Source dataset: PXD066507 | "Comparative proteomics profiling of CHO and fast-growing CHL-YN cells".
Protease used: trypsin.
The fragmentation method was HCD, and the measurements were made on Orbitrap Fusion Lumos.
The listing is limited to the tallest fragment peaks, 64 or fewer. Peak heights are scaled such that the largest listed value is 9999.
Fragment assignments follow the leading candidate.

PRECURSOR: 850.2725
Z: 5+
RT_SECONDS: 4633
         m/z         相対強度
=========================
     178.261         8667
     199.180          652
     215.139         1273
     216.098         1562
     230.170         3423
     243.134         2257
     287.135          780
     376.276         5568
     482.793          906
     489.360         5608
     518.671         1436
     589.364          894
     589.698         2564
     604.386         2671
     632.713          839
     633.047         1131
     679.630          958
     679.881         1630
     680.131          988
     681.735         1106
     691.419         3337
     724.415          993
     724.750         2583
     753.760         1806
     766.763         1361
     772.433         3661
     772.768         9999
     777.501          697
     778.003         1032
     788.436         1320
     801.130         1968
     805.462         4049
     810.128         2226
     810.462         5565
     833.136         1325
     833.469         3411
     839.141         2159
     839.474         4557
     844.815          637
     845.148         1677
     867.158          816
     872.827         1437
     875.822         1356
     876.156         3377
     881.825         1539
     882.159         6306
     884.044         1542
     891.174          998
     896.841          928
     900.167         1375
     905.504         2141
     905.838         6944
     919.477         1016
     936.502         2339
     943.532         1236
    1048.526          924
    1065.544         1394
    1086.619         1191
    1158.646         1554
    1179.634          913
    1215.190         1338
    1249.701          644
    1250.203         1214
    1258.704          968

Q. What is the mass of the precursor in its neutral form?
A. 4246.326 Da; that is (m/z − 1.00728) times 5.

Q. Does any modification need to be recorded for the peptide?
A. Yes, the peptide bears a TMT 6/10/11-plex tag on the N-terminus, a TMT 6/10/11-plex tag on K3, a TMT 6/10/11-plex tag on K8 and a TMT 6/10/11-plex tag on K30.

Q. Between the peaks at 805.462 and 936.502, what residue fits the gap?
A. The distance between the peaks is 131.040, which fits the residue mass of methionine (M), 131.040.

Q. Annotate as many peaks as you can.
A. {"376.276": "y1", "489.360": "y2", "604.386": "y3", "691.419": "y4", "805.462": "y5", "936.502": "y6", "1065.544": "y7", "777.501": "b8^2", "518.671": "b8^3", "589.364": "b10^3", "724.415": "b13^3", "772.433": "b15^3", "810.128": "b16^3", "839.141": "b17^3", "881.825": "b18^3", "905.504": "b19^3", "788.436": "y5-NH3", "919.477": "y6-NH3", "1048.526": "y7-NH3", "1249.701": "b17-NH3^2", "287.135": "internal SQA", "230.170": "tag ion", "778.003": "b8^2 13C", "810.462": "b16^3 13C", "839.474": "b17^3 13C", "1250.203": "b17-NH3^2 13C"}

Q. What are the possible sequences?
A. [+229.1629]-IVK[+229.1629]PNGEK[+229.1629]PDEFESGISQALLELEMNSDLK[+229.1629]
Match confidence: 99%

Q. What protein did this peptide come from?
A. Probable inactive allantoicase (I79_017931, G3I3C7), residues 8 to 37 (other genes whose proteins hold it: 1).